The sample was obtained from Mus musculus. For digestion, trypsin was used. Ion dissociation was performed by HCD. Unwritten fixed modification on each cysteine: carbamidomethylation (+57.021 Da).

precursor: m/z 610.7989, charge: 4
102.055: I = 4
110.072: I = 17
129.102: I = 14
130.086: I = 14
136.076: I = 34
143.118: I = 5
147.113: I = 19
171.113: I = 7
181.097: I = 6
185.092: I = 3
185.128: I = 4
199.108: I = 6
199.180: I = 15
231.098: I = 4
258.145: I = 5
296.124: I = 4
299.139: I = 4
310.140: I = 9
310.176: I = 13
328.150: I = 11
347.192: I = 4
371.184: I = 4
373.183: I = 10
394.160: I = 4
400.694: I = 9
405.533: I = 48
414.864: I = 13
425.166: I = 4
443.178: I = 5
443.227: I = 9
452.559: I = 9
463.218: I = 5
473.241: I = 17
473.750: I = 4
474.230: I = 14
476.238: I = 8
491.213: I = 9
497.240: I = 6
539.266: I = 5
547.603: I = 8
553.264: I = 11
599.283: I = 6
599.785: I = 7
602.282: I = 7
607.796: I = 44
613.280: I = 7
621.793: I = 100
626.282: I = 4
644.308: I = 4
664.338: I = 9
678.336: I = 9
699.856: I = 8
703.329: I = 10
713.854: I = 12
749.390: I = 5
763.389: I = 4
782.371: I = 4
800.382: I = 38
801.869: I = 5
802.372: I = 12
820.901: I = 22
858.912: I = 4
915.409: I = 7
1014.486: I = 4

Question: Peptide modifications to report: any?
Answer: None.

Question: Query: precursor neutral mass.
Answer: Neutral mass = 4 × (m/z − 1.00728) = 2439.166 Da.

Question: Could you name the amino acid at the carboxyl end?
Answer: K = lysine.

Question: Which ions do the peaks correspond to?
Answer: {"147.113": "y1 +K", "310.176": "y2 +Y", "473.241": "y3 +Y", "602.282": "y4 +E", "703.329": "y5 +T", "800.382": "y6 +P", "400.694": "y6^2+", "915.409": "y7 +D", "1014.486": "y8 +V", "373.183": "b3 +RSE", "474.230": "b4 +T", "553.264": "b9^2+", "621.793": "b10^2+ +H", "414.864": "b10^3+", "678.336": "b11^2+ +L", "452.559": "b11^3+", "713.854": "b12^2+ +A", "476.238": "b12^3+", "763.389": "b13^2+ +V", "820.901": "b14^2+ +D", "547.603": "b14^3+", "129.102": "y1-18", "130.086": "y1-17", "782.371": "y6-18", "613.280": "b10-17^2+", "143.118": "internal AV-28", "171.113": "internal AV", "181.097": "internal TP-18", "185.128": "internal LA", "199.108": "internal TP", "231.098": "internal ET", "310.140": "internal ETP-18", "328.150": "internal ETP", "394.160": "internal TEY", "443.178": "internal DPTE", "491.213": "internal PTEY", "102.055": "immonium E", "110.072": "immonium H", "136.076": "immonium Y"}

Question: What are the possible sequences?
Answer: RSETPFARCHLAVDPTEYYK
Confidence in the match: 0.99

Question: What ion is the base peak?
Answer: Peak at m/z 621.793, assigned b10^2+: the first 10 residues (RSETPFARCH), charge 2+.

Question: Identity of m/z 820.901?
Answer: Assignment for m/z 820.901: b14^2+, i.e. the first 14 residues (RSETPFARCHLAVD), charge 2+.

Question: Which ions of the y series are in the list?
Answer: y1, y2, y3, y4, y5, y6, y7 and y8.

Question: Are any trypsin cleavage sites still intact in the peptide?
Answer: 2 missed, following R1 and R8.